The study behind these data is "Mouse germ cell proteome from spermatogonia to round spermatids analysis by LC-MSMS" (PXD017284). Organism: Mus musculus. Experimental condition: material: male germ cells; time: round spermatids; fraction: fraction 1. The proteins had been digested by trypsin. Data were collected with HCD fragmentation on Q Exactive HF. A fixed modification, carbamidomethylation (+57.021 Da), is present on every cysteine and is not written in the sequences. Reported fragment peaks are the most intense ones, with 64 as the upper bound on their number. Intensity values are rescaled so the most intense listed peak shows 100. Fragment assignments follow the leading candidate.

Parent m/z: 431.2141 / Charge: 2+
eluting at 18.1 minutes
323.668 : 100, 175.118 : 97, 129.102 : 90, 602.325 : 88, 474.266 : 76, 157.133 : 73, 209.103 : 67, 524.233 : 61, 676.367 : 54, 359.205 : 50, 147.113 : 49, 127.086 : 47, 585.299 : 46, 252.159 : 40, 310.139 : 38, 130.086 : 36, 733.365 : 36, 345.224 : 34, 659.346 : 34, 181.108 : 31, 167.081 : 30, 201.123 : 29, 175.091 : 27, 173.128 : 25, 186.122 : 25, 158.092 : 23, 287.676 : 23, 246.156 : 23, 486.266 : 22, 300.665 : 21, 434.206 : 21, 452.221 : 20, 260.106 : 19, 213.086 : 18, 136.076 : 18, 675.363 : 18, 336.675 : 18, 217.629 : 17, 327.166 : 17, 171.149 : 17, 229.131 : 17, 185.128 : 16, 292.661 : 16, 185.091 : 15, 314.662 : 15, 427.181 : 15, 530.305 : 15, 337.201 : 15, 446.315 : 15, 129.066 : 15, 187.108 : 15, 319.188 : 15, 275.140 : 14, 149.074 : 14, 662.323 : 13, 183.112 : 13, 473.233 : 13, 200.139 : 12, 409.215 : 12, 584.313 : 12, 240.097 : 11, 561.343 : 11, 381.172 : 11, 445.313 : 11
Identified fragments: 175.118 y1+ +R, 246.156 y2+ +A, 345.224 y3+ +V, 474.266 y4+ +E, 602.325 y5+ +Q, 733.365 y6+ +M, 129.066 b2+ +GA, 260.106 b3+ +M, 158.092 y1-NH3+, 229.131 y2-NH3+, 584.313 y5-H2O+, 585.299 y5-NH3+, 292.661 y5-H2O++
Assignment: GAMQEVAR
Confidence: 99%
Modified residues: none
Molecular formula: C34H60N12O12S
Calculated mass: 860.4174 Da
Mass error: -4.4 ppm
Share of listed intensity explained: 26%
Cleavages seen: 6 of 7
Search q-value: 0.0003
Protein's organism: Mus musculus
Observed mass: 860.414 Da
Residues the ladder does not order: G1-A2